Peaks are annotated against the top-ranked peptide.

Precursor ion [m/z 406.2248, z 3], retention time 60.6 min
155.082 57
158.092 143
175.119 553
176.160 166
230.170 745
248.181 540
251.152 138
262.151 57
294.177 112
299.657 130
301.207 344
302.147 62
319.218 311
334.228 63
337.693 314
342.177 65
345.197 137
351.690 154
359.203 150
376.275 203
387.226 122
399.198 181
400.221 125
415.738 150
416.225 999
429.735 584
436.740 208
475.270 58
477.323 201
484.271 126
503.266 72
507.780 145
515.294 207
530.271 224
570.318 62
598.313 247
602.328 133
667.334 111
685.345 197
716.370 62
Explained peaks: 416.225: y4; 230.170: whole tag; 429.735: b6++; 175.119: y1; 598.313: b3-NH3; 436.740: y8++; 515.294: y5; 685.345: b4-NH3; 399.198: y4-NH3; 351.690: b4++; 359.203: y3; 158.092: y1-NH3; 251.152: b2++; 345.197: b1; 602.328: y6; 299.657: b3-NH3++; 484.271: b2-NH3; 400.221: precursor-H2O+++; 342.177: y3-NH3; 716.370: y7; 155.082: int. GP; 262.151: y2
Putative peptide: [TMT6plex]-DRNSVGPSR
Estimated probability: 99%
Modified residues: a TMT 6/10/11-plex tag on the N-terminus | Monoisotopic mass: 1215.6523 Da | Bonds covered: 8 of 8 | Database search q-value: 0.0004 | Protein match: DnaJ homolog subfamily B member 4 (DNAJB4, Q9UDY4) | Protein positions: 145-153 | Organism: Homo sapiens | Precursor neutral mass: 1215.653 Da

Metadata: The sample originates from Homo sapiens. Conditions of this sample: material: lung tissue; clinical group: never-smoker lung adenocarcinoma without EGFR or ALK alteration; extract: tryptic peptides, high-pH reversed-phase fraction, global proteome; fraction: 14. Digested with trypsin. Instrument: Q Exactive; fragmentation: HCD.